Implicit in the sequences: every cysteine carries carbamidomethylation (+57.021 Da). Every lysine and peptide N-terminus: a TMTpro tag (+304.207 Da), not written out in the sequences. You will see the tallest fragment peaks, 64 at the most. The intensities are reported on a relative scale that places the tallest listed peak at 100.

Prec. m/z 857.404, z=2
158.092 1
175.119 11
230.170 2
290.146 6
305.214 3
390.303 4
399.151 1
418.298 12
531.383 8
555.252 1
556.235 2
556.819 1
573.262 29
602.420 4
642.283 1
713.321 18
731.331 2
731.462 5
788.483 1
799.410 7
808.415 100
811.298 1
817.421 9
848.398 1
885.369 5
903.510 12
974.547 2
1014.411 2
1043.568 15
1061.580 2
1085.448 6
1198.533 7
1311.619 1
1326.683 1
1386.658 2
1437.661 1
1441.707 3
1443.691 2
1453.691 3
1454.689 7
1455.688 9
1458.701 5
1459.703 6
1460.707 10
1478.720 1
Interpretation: LIAEGDAS(+79.97)PGEDR, 99%
Mods: phosphorylation on S8
Calculated mass: 1712.7943 Da
Explained intensity: 79%
Bonds covered: 10 of 12
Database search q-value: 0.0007
Protein: Potassium/sodium hyperpolarization-activated cyclic nucleotide-gated channel 4 (HCN4, Q9Y3Q4)
Residues: 131-143
Precursor neutral mass: 1712.793 Da
Fragment matches:
158.092	y1-NH3
175.119	y1
290.146	y2
305.214	tag ion
390.303	a1
399.151	int PGED
418.298	b1
531.383	b2
555.252	y5-H2O
556.235	y5-NH3
573.262	y5
602.420	b3
642.283	y6-H3PO4
713.321	y7-H3PO4
731.462	b4
788.483	b5
808.415	p-H3PO4++
811.298	y7
848.398	p-H2O++
885.369	y9-H3PO4
903.510	b6
974.547	b7
1014.411	y10-H3PO4
1043.568	b8-H3PO4
1085.448	y11-H3PO4
1198.533	y12-H3PO4
1326.683	b11-H3PO4
1441.707	b12-H3PO4

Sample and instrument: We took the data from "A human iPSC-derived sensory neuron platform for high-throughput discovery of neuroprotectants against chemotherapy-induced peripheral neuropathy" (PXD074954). The origin of the sample is Homo sapiens. The sample: run type: fraction series; extract: Fe-NTA phosphopeptide enrichment; fraction: 11. Digestion of the proteins employed trypsin. The instrument was Orbitrap Ascend, and the fragmentation method was HCD.